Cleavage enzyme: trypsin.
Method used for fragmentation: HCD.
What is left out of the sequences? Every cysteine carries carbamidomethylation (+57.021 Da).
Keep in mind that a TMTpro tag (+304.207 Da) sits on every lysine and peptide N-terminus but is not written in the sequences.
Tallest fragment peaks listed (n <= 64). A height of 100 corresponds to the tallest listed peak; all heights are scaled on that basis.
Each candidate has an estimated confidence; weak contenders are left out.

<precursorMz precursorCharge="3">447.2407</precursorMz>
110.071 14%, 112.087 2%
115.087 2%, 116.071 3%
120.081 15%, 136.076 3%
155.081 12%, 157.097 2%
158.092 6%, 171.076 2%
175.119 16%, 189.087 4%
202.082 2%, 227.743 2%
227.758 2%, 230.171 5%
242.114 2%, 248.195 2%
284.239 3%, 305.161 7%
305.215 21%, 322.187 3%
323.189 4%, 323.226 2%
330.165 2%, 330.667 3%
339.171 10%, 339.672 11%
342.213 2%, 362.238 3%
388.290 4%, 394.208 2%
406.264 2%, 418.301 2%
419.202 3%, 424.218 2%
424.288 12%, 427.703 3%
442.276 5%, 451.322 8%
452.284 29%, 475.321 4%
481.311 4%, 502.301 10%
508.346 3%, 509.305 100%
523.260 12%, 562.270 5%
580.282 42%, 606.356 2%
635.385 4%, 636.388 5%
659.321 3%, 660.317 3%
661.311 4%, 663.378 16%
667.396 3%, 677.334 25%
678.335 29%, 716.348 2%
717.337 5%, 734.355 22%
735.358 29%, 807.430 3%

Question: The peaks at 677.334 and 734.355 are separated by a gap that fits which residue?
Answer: Difference 57.021, in line with glycine (G) (residue mass 57.021).

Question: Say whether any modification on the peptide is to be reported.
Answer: No modifications to list.

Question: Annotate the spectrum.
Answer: Imm-R-17 at 112.087, Imm-F at 120.081, int(GP) at 155.081, y1-17 at 158.092, y1 at 175.119, int(SN) at 202.082, int(PGS) at 242.114, y2-17 at 305.161, whole tag at 305.215, y2 at 322.187, y6-18(2+) at 330.165, y6(2+) at 339.171, y3-17 at 419.202, a1 at 424.288, b1 at 452.284, a2 at 481.311, b2 at 509.305, y4 at 523.260, y5-18 at 562.270, y5 at 580.282, b3 at 606.356, a4 at 635.385, y6-18 at 659.321, b4 at 663.378, y6 at 677.334, y7-18 at 716.348, y7-17 at 717.337, y7 at 734.355

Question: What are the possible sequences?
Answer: FGPGPGSNFR
Probability: 0.99

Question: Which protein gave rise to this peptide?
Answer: Heterogeneous nuclear ribonucleoproteins A2/B1 (HNRNPA2B1, P22626), residues 219 to 228.

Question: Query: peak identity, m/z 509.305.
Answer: m/z 509.305 is b2: the first 2 residues (FG), charge 1+.

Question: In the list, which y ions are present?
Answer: y1, y2, y4, y5, y6 and y7.

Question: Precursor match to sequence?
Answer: -0.2 ppm, based on a calculated m/z of 447.2408.